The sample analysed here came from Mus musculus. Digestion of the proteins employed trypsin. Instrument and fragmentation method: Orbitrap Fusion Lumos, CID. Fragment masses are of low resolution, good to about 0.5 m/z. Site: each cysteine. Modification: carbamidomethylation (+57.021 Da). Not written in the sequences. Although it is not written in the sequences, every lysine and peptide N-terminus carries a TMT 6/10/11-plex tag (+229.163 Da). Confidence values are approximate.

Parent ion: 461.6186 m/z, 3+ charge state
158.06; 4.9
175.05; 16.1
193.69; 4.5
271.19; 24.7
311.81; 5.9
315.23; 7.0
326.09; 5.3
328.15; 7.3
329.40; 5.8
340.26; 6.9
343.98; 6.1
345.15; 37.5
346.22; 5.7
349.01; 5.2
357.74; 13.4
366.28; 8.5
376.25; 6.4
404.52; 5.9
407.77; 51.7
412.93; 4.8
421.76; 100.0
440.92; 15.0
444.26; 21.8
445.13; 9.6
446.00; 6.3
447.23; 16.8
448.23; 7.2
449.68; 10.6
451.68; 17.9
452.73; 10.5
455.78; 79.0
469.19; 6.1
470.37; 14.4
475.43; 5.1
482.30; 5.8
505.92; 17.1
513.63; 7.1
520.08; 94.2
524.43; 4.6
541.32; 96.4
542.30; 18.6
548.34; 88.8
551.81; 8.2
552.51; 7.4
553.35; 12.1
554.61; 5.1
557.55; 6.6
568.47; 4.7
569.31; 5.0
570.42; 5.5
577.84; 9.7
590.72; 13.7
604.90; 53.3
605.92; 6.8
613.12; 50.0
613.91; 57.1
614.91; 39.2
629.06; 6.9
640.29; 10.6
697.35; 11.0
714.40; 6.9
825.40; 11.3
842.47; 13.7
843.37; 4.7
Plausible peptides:
1. RLASGQPVGLR - 99%
Modifications: only the fixed ones
Formula: C57[13C]4H108N19[15N]O16
Calculated mass: 1381.8357 Da
Matched intensity: 61%
Organism: Mus musculus
Order not shown by the fragments: L2-A3, S4-G5
Annotated peaks:
mz,ion
421.76,b6^2+
541.32,y5
520.08,b8^2+
548.34,b9^2+
455.78,precursor-H2O^3+
604.90,b10^2+
345.15,y3
271.19,y5^2+ or y2-NH3
444.26,y4
542.30,y5 isotope
175.05,y1
470.37,b7^2+
842.47,b6
357.74,b5^2+
553.35,b3-NH3
825.40,b6-NH3
697.35,b5-NH3
640.29,b4-NH3
328.15,y3-NH3
714.40,b5
482.30,b2-NH3
570.42,b3
158.06,y1-NH3
843.37,b6 isotope
193.69,b1^2+